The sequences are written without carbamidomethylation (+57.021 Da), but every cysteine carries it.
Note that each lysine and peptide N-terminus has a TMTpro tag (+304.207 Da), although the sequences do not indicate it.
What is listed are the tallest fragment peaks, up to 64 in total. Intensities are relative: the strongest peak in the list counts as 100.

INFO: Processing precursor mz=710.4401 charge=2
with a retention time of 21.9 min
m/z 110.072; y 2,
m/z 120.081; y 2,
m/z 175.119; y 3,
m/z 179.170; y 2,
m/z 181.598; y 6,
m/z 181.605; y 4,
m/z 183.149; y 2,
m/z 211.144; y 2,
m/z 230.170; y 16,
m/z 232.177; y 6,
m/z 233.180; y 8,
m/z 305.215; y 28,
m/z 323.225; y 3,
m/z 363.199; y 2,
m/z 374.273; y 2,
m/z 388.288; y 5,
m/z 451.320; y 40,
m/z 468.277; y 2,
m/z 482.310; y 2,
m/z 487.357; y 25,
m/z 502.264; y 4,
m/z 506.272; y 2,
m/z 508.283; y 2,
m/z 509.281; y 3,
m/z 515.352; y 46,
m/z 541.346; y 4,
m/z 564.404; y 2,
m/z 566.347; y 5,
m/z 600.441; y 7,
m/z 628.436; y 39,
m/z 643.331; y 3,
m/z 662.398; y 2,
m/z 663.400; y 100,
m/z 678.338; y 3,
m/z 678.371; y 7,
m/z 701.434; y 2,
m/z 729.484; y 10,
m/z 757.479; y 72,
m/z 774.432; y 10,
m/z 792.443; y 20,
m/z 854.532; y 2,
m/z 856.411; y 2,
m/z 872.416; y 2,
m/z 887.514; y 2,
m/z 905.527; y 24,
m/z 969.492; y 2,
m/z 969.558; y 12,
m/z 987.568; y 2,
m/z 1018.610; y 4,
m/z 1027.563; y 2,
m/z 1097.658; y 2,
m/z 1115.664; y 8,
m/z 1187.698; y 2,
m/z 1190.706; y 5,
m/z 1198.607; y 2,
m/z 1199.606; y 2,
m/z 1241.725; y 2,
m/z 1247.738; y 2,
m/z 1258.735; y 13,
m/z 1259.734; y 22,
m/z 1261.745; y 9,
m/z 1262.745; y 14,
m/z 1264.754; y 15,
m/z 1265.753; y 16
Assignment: PILEPDK - confident
Elemental formula: C53[13C]14H112N10[15N]4O18
Monoisotopic mass: 1418.8630 Da
Precursor mass error: +1.9 ppm
Explained intensity: 67%
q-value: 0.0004
Species: Mus musculus
Residues whose order the peaks leave open: none
Matched peaks: 663.40 is y3; 757.48 is b4; 515.35 is b2; 451.32 is y1; 628.44 is b3; 305.22 is intact tag; 487.36 is a2; 905.53 is y5; 792.44 is y4; 969.56 is b6; 729.48 is a4; 774.43 is y4-18; 600.44 is a3; 566.35 is y2; 1018.61 is y6; 887.51 is y5-18; 374.27 is a1; 854.53 is b5; 701.43 is parent-18(2+)

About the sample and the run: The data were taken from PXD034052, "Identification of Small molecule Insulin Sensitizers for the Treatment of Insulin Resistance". The biological source of the sample is Mus musculus. Recorded for this sample: multiplex: pooled TMTpro-16plex channels of mixed experimental conditions. Cleaved with trypsin. How were the spectra acquired? On Orbitrap Eclipse, using HCD.